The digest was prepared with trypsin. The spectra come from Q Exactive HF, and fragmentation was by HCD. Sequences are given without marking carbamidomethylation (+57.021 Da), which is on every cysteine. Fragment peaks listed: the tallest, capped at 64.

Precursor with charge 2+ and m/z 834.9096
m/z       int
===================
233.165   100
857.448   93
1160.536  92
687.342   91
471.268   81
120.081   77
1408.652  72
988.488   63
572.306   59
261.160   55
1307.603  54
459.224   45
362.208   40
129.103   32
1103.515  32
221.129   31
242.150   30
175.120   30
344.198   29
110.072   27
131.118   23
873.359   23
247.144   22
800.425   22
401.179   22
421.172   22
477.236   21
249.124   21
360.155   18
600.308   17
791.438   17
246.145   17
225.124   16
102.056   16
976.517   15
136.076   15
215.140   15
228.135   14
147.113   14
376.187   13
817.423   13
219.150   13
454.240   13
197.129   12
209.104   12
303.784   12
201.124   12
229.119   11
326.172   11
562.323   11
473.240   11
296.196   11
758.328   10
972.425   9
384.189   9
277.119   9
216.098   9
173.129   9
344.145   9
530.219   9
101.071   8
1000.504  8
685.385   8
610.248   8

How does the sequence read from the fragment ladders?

From precursor m/z 834.9096 and charge 2+, the neutral mass comes to 1667.805 Da.

y series (read from the C-terminus; start 19.018, water plus a proton):
y1 175.120: +156.102 = R
y(n) 471.268: +296.148 = an unresolved gap
y(n) 600.308: +129.040 = E
y(n) 687.342: +87.034 = S
y(n) 800.425: +113.083 = L/I
y(n) 857.448: +57.023 = G
y(n) 988.488: +131.040 = M
y(n) 1103.515: +115.027 = D
y(n) 1160.536: +57.021 = G
y(n) 1307.603: +147.067 = F
y(n) 1408.652: +101.049 = T
Subtract the last y ion from the whole peptide (MH+): 260.16 = a gap that fits F + L/I (order open)

b series, read from the N-terminus, beginning at a proton (1.007):
b2 261.160: +260.153 = a gap that fits F + L/I (order open)
b3 362.208: +101.048 = T

That gives [260.153]TFGDMGLSE[296.148]R; these steps do not settle the rest. Mass does not tell L from I, so L stands for either.

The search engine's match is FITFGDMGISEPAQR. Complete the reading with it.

- FI: calculated 260.152, observed 260.153
- PAQ: calculated 296.148, observed 296.148
Calculated mass 1667.798 Da; observed 1667.805 Da.

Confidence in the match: very high, 99%
Interpreted peaks: y1 175.120; y4 471.268; y5 600.308; y6 687.342; y7 800.425; y8 857.448; y9 988.488; y10 1103.515; y11 1160.536; y12 1307.603; y13 1408.652; b2 261.160; b3 362.208; y4-17 454.240; b3-18 344.198; a2 233.165; internal IS-28 173.129; internal IT-18 197.129; internal IS 201.124; internal IT 215.140; internal TF-28 221.129; internal TF 249.124; internal TFGD 421.172; immonium Q 101.071; immonium E 102.056; immonium F 120.081